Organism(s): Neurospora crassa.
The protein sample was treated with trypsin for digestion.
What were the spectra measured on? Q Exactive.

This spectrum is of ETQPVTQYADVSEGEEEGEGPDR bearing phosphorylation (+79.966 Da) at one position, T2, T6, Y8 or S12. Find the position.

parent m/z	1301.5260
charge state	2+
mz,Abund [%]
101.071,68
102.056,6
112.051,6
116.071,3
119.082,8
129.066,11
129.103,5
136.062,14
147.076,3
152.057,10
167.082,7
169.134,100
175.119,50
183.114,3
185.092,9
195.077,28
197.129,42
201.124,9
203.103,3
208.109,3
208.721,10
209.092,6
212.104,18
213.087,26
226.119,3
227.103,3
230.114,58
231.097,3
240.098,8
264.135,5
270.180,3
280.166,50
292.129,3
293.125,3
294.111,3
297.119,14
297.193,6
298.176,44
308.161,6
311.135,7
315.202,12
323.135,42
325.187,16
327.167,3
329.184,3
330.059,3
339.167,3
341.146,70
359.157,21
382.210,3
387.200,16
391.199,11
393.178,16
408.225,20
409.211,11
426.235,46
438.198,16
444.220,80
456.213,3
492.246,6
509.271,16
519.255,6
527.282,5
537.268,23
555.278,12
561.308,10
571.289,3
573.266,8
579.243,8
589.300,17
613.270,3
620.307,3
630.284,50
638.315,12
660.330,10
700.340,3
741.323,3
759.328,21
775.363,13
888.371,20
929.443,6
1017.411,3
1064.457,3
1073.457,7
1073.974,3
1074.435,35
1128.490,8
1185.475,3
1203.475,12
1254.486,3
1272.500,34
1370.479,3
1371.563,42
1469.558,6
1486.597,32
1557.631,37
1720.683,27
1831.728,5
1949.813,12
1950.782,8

Result: site S12, ETQPVTQYADVS(+79.97)EGEEEGEGPDR. S12 fits y12 at 1370.479 and y13 at 1469.558; the alternative, Y8, fails to. y12 at 1370.479 and y13 at 1469.558 will fit S12 but will not fit T6. A modification at S12 accounts for b3 at 359.157, b5 at 555.278 and y13 at 1469.558, whereas one at T2 does not.

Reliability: very strong
Peak labels: 101.071 = imm(Q), 102.056 = a1, 169.134 = int PV-CO, 175.119 = y1, 183.114 = int VT-H2O, 197.129 = int PV, 201.124 = int VT, 203.103 = a2, 212.104 = int TQ-H2O, 213.087 = b2-H2O, 226.119 = int QP, 230.114 = int TQ, 231.097 = b2, 264.135 = int QY-CO, 280.166 = int PVT-H2O, 292.129 = int QY, 298.176 = int PVT, 325.187 = int QPV, 327.167 = int TQP, 329.184 = int VTQ, 341.146 = b3-H2O, 359.157 = b3, 387.200 = y3, 393.178 = int TQY, 426.235 = int TQPV, 438.198 = b4-H2O, 444.220 = y4, 456.213 = b4, 492.246 = int VTQY, 527.282 = a5, 537.268 = b5-H2O, 555.278 = b5, 573.266 = y5, 589.300 = int PVTQY, 630.284 = y6, 638.315 = b6-H2O, 741.323 = y7-H2O, 759.328 = y7, 888.371 = y8, 929.443 = b8-H2O, 1017.411 = y9, 1073.457 = y20-H3PO4^2, 1074.435 = y10, 1185.475 = y11-H2O, 1203.475 = y11, 1272.500 = y12-H3PO4, 1370.479 = y12, 1371.563 = y13-H3PO4, 1469.558 = y13, 1486.597 = y14-H3PO4, 1557.631 = y15-H3PO4, 1720.683 = y16-H3PO4, 1949.813 = y18-H3PO4